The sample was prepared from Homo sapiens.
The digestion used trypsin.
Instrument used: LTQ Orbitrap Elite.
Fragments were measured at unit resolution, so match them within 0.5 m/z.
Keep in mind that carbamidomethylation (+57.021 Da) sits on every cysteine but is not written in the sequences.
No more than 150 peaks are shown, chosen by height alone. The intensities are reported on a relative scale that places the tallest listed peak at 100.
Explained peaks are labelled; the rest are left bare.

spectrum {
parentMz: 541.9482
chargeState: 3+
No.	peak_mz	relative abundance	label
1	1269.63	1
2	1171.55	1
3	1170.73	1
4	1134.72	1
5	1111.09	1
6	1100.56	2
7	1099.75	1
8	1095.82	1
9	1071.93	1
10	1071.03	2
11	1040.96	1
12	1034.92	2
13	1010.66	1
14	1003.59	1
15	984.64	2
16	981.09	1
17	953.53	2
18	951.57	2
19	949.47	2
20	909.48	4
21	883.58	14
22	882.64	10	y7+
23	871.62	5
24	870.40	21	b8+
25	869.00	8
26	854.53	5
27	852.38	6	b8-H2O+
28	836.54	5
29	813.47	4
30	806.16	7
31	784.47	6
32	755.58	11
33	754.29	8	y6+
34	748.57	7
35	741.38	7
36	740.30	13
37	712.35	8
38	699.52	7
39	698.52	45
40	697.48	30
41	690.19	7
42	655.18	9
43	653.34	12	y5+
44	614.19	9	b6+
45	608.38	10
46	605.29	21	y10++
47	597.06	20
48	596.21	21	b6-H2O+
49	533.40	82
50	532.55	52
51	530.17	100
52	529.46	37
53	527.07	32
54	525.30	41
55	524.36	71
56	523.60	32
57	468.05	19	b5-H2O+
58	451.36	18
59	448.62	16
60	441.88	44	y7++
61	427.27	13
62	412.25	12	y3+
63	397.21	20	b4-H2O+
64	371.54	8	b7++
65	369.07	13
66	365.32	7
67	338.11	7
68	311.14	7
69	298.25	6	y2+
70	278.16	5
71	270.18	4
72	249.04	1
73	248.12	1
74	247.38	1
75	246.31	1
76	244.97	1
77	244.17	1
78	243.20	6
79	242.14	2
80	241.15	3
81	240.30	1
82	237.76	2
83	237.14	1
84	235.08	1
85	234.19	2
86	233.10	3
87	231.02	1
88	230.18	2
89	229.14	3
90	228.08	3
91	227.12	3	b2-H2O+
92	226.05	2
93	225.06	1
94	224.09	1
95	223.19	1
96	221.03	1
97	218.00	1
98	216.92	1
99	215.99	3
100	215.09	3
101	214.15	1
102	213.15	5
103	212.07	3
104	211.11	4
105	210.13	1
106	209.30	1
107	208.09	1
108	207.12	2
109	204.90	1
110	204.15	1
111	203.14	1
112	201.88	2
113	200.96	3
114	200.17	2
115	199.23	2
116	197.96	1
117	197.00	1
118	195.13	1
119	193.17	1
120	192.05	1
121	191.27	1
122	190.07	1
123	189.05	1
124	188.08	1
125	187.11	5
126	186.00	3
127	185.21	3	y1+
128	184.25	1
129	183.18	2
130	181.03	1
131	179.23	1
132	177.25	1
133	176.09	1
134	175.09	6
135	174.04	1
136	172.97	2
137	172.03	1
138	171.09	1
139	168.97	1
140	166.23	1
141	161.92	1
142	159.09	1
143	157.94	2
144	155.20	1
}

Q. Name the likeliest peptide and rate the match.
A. EDGLAQQQTQLNLR[Label:13C(6)15N(4)]
Estimated probability: 99%

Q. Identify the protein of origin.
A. Fatty acid synthase (FASN, P49327), residues 2207 to 2220.

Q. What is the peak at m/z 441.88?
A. m/z 441.88 is y7++: the last 7 residues (QTQLNLR), charge 2+.